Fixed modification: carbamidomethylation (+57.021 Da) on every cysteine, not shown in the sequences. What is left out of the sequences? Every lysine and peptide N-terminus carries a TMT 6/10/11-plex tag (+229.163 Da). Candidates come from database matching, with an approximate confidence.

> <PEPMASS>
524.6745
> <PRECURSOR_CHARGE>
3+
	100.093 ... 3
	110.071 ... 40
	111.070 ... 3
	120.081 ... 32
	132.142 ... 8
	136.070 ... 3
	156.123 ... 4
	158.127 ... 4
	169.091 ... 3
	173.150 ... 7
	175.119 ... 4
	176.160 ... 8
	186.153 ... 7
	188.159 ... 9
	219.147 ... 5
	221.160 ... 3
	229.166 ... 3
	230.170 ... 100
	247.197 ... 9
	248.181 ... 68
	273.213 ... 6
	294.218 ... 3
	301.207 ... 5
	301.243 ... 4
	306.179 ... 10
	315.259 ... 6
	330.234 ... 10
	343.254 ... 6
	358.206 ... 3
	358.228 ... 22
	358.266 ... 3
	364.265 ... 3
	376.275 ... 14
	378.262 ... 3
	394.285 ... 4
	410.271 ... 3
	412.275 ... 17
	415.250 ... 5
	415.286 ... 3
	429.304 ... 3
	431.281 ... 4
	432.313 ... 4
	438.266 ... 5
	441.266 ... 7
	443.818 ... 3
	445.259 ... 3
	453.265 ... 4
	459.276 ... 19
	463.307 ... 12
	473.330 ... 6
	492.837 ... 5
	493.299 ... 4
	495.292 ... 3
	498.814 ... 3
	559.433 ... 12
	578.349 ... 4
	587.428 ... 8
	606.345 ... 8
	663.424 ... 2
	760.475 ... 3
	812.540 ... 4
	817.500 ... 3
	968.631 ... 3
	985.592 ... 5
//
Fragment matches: 376.275 [y1] | 463.307 [y2] | 663.424 [y4] | 760.475 [y5] | 817.500 [y6] | 985.592 [y8] | 493.299 [y8^2] | 587.428 [b1] | 294.218 [b1^2] | 378.262 [b3^2] | 812.540 [b4] | 498.814 [b6^2] | 358.266 [y1-H2O] | 559.433 [a1] | 230.170 [tag ion]
Candidate peptides: {"KPAGPSISK": "90%"}
Molecular formula: C63[13C]12H129N14[15N]3O18
Calculated monoisotopic mass: 1571.0015 Da
Precursor mass error: +0.1 ppm
From protein: Myosin light chain 6B (MYL6B, P14649)
Residues the ladder does not order: P2-A3

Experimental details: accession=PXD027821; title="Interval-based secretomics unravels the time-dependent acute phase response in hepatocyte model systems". organism=Homo sapiens. Experimental condition: material: secretome (cell culture supernatant). Protease: trypsin. The instrument was Q Exactive.